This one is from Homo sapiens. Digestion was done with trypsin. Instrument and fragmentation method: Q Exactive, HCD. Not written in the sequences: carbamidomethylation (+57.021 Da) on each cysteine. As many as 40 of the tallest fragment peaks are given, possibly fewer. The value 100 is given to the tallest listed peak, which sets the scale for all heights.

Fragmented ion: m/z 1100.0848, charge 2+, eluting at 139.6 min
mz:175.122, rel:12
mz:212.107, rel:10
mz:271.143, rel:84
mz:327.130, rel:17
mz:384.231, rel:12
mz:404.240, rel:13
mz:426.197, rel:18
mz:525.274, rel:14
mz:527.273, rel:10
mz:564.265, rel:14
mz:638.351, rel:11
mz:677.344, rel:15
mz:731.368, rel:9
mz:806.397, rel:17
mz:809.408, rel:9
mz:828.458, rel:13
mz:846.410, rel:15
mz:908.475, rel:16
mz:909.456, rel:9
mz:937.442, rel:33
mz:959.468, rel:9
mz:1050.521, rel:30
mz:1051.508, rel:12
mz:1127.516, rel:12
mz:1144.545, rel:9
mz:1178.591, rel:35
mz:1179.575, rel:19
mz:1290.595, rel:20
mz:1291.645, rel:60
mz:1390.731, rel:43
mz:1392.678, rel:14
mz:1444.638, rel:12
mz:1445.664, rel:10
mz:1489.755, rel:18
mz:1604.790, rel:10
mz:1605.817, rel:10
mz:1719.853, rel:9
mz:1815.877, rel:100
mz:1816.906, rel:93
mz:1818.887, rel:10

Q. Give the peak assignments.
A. 175.122 (y1) | 212.107 (internal PN) | 271.143 (b3) | 327.130 (internal PND) | 384.231 (b4) | 525.274 (internal PNDVV) | 564.265 (y5) | 677.344 (y6) | 806.397 (y7) | 809.408 (b8) | 908.475 (b9) | 937.442 (y8) | 1050.521 (y9) | 1178.591 (y10) | 1291.645 (y11) | 1390.731 (y12) | 1604.790 (y14) | 1815.877 (y16)

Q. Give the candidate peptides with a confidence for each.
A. AAQLPNDVVLQIMELCGATR, probability 0.99